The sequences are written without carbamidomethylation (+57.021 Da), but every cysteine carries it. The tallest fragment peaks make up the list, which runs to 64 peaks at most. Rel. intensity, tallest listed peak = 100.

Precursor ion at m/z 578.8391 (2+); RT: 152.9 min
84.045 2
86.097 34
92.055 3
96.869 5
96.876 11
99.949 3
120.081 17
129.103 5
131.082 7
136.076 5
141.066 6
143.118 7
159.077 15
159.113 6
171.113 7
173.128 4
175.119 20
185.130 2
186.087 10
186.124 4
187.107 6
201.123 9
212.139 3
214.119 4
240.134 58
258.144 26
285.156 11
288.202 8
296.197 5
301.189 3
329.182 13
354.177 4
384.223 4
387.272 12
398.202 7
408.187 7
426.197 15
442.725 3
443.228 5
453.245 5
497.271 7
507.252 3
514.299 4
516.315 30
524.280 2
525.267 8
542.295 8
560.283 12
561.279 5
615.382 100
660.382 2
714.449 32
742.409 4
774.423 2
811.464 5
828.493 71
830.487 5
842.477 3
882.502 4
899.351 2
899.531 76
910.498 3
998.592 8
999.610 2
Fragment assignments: 84.045: Imm-E-H2O | 86.097: Imm-L/I | 131.082: a2 | 141.066: b2-H2O | 143.118: int. VA-CO | 159.077: b2 | 159.113: int. SV-CO | 171.113: int. VA | 175.119: y1 | 186.087: int. AN | 186.124: int. NV-CO | 187.107: int. SV | 214.119: int. NV | 240.134: b3-H2O | 258.144: b3 | 285.156: int. VAN | 288.202: y2 | 301.189: a4 | 329.182: b4 | 384.223: int. VANV | 387.272: y3 | 426.197: b5-NH3 | 443.228: b5 | 514.299: a6 | 516.315: y4 | 524.280: b6-H2O | 525.267: b6-NH3 | 542.295: b6 | 615.382: y5 | 714.449: y6 | 811.464: y7-NH3 | 828.493: y7 | 882.502: y8-NH3 | 899.531: y8 | 998.592: y9
ID: ASVANVVEVLR, probability 0.99
Formula: C50H89N15O16 | Monoisotopic mass: 1155.6612 Da | Error: +2.1 ppm | Measured neutral mass: 1155.664 Da | Termini: one end was not made by the enzyme | Stretches of unproven order: A1-S2

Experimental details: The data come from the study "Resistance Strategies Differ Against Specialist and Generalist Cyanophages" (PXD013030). Protease: trypsin. Acquired on Q Exactive with HCD.